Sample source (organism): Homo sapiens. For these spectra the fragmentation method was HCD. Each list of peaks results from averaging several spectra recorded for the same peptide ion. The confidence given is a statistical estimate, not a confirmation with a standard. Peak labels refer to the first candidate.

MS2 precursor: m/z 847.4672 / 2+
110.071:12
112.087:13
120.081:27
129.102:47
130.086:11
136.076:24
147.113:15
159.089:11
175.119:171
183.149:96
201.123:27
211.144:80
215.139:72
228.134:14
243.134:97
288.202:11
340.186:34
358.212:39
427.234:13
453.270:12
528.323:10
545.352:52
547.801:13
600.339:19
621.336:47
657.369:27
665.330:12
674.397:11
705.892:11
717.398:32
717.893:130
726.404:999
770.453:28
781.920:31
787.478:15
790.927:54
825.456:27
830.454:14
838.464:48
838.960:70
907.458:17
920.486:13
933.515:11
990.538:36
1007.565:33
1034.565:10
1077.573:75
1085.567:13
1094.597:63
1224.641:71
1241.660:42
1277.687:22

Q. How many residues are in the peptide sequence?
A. 14 residues.

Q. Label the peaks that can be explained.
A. [(175.119, "y1+ +R"), (545.352, "y4+ +TLR"), (674.397, "y5+ +E"), (787.478, "y6+ +I"), (1007.565, "y8+ +GY"), (1094.597, "y9+ +S"), (547.801, "y9++"), (1241.660, "y10+ +F"), (621.336, "y10++"), (726.404, "y12++ +PL"), (790.927, "y13++ +E"), (243.134, "b2+ +LE"), (340.186, "b3+ +P"), (453.270, "b4+ +L"), (600.339, "b5+ +F"), (907.458, "b8+ +SGY"), (528.323, "y4-NH3+"), (657.369, "y5-NH3+"), (770.453, "y6-NH3+"), (933.515, "y7-NH3+"), (990.538, "y8-NH3+"), (1077.573, "y9-NH3+"), (1224.641, "y10-NH3+"), (717.398, "y12-H2O++"), (717.893, "y12-NH3++"), (781.920, "y13-H2O++"), (215.139, "a2+"), (838.464, "parent-H2O++"), (838.960, "parent-NH3++"), (183.149, "internal-PL-CO"), (211.144, "internal-PL"), (358.212, "internal-PLF"), (665.330, "internal-PLFSGY"), (112.087, "immonium R-NH3"), (120.081, "immonium F"), (136.076, "immonium Y")]

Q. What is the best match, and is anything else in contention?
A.
1. LEPLFSGYIETLRR (99%)

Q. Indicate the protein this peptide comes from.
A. Keratin, type II cuticular Hb5 (KRT85, P78386), residues 168 to 181.

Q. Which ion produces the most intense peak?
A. m/z 726.404 is due to y12++, that is, the last 12 residues (PLFSGYIETLRR), charge 2+.